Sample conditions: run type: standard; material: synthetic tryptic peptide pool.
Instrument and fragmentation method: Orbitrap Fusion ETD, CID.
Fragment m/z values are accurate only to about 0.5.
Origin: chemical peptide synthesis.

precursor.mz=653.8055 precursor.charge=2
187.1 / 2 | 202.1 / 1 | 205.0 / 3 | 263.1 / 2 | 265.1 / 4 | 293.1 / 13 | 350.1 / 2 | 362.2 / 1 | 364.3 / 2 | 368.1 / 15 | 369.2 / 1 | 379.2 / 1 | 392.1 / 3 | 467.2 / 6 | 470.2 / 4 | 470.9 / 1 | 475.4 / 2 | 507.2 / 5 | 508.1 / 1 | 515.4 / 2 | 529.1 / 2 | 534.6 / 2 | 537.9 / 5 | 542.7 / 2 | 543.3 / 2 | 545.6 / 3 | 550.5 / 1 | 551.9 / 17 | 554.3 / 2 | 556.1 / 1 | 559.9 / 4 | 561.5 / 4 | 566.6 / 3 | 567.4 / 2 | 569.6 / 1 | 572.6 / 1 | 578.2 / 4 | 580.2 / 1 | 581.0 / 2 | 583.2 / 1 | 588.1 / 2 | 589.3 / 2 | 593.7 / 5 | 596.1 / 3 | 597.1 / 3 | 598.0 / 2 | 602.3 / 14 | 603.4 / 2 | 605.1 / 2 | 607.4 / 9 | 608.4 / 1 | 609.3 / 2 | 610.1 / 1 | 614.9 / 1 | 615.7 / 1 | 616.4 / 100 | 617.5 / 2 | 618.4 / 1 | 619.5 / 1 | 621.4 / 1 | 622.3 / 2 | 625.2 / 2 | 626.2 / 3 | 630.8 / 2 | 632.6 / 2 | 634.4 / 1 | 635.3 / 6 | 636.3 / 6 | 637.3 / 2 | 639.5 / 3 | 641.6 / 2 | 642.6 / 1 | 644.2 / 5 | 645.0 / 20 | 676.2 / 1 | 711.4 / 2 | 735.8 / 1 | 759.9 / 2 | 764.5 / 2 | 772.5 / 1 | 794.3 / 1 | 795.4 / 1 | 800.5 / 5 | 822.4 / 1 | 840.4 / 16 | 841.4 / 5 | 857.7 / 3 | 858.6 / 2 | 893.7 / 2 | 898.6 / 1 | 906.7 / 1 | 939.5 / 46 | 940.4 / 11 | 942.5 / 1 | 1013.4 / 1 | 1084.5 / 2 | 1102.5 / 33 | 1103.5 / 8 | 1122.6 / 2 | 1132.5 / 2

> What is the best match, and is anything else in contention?
ALGHGAFGEVYEG (0.99)

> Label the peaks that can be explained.
187.1 -> y(2)-18 | 205.0 -> y(2) | 368.1 -> y(3) | 369.2 -> y(3) iso1 | 467.2 -> y(4) | 507.2 -> b(6) | 508.1 -> b(6) iso1 | 551.9 -> b(11)^2+ | 578.2 -> y(5)-18 | 596.1 -> y(5) | 607.4 -> b(12)-18^2+ | 616.4 -> b(12)^2+ | 635.3 -> y(6)-18 | 636.3 -> b(7)-18 | 637.3 -> b(7)-18 iso1 | 645.0 -> parent-18^2+ | 800.5 -> y(7) | 840.4 -> b(9) | 841.4 -> b(9) iso1 | 939.5 -> b(10) | 940.4 -> b(10) iso1 | 1102.5 -> b(11) | 1103.5 -> b(11) iso1

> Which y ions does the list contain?
y2, y3, y4, y5 and y7.

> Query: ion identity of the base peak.
The ion b(12)^2+ accounts for m/z 616.4: the first 12 residues (ALGHGAFGEVYE), charge 2+.

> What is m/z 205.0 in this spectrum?
Peak m/z 205.0 -> y(2): the last 2 residues (EG), charge 1+.

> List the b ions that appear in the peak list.
b6, b9, b10, b11 and b12.